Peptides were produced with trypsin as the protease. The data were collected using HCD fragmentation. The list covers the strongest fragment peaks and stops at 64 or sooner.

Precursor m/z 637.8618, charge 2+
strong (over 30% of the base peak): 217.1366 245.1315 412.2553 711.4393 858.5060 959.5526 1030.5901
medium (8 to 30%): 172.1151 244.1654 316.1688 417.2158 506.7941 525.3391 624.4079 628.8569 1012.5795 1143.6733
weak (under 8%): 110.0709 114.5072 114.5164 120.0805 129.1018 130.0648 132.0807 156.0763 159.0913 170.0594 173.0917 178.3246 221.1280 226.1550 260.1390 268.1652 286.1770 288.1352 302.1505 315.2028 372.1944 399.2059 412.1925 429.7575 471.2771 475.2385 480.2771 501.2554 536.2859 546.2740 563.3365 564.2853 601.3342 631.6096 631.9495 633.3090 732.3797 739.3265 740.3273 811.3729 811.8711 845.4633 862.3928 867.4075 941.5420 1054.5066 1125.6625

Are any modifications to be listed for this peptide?
No, nothing to report.

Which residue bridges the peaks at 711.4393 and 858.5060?
The step is 147.0667; phenylalanine (F) has residue mass 147.0684 and matches it.

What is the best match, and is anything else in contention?
1) MLATFSVLPAPK [very strong]

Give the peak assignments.
120.0805 = imm. F, 129.1018 = y(1)-H2O, 173.0917 = int. AT, 217.1366 = a(2), 226.1550 = y(2)-H2O, 244.1654 = y(2), 245.1315 = b(2), 268.1652 = int. LAT-H2O, 286.1770 = int. LAT, 315.2028 = y(3), 316.1688 = b(3), 399.2059 = b(4)-H2O, 412.2553 = y(4), 417.2158 = b(4), 429.7575 = y(8)++, 471.2771 = y(9)-H2O++, 480.2771 = y(9)++, 506.7941 = y(10)-H2O++, 525.3391 = y(5), 536.2859 = a(5), 546.2740 = b(5)-H2O, 563.3365 = y(11)-H2O++, 564.2853 = b(5), 624.4079 = y(6), 628.8569 = parent-H2O++, 633.3090 = b(6)-H2O, 711.4393 = y(7), 732.3797 = b(7)-H2O, 845.4633 = b(8)-H2O, 858.5060 = y(8), 941.5420 = y(9)-H2O, 959.5526 = y(9), 1012.5795 = y(10)-H2O, 1030.5901 = y(10), 1125.6625 = y(11)-H2O, 1143.6733 = y(11)

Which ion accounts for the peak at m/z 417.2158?
For m/z 417.2158, the assignment is b(4): the first 4 residues (MLAT), charge 1+.

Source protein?
Tubulin beta chain (RHTO0S_06e07888g, A0A061AWI8, Rhodotorula toruloides), residues 164 to 175; number of other genes with the same peptide: 1.

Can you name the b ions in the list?
b2, b3, b4 and b5.